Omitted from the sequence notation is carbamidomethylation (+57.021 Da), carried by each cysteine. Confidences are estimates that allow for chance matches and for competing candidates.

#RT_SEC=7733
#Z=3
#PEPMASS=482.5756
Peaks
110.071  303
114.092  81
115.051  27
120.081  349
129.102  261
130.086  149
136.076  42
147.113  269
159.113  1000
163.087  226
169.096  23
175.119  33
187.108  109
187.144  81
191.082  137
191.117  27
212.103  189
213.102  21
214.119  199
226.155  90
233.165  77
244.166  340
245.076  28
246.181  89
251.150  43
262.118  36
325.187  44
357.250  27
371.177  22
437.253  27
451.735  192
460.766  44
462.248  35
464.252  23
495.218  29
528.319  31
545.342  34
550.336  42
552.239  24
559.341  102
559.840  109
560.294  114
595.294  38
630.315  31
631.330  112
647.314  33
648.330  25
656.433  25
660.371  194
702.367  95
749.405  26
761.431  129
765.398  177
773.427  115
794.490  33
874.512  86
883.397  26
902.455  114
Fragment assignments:
ion	m/z
y1 +K	147.11
y2 +V	246.18
y4 +SM	464.25
y5 +M	595.29
y7 +GL	765.40
y8 +H	902.46
y8²⁺	451.74
y11²⁺ +EDI	630.32
b2 +SV	187.11
y1-H2O	129.10
y1-NH3	130.09
b2-H2O	169.10
a2	159.11
int. EDIH	495.22
immonium H	110.07
Sequence: SVEDIHGLMSMVK, 99%
Formula: C61H104N16O20S2; Explained intensity: 44%

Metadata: Protease for the digest: trypsin. Which instrument? Q Exactive.